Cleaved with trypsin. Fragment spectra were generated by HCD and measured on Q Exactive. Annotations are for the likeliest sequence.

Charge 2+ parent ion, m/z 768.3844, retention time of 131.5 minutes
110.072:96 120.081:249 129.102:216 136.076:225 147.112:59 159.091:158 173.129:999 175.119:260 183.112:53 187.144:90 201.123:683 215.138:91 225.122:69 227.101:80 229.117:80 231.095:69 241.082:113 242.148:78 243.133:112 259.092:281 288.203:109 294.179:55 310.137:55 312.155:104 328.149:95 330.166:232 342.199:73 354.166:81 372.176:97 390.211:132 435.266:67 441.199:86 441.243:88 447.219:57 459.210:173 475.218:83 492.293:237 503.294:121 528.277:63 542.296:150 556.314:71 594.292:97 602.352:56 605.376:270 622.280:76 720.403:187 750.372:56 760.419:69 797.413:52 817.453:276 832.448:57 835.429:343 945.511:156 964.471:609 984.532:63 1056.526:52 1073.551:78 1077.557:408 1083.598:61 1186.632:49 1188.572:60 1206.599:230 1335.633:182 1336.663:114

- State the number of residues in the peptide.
  Residues: 13.

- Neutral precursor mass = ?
  Computed: 1534.754 Da. Method: (m/z − 1.00728) × 2.

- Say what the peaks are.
  a2 at 173.129, b2 at 201.123, y8 at 964.471, y9 at 1077.557, y7 at 835.429, internal-EE at 259.092, y5 at 605.376, y1 at 175.119, immonium F at 120.081, y4 at 492.293, b3 at 330.166, y10 at 1206.599, y6 at 720.403, y11 at 1335.633, b4 at 459.210, internal-EE-H2O at 241.082, internal-LE at 243.133, y2 at 288.203, b3-H2O at 312.155, internal-LEE at 372.176, internal-LE-CO at 215.138, b4-H2O at 441.199, internal-LEE-H2O at 354.166, internal-DL at 229.117, internal-EE-CO at 231.095, internal-LE-H2O at 225.122, y3 at 435.266, b2-H2O at 183.112

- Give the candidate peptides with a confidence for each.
  1) SLEELEDDLGFLR - 99%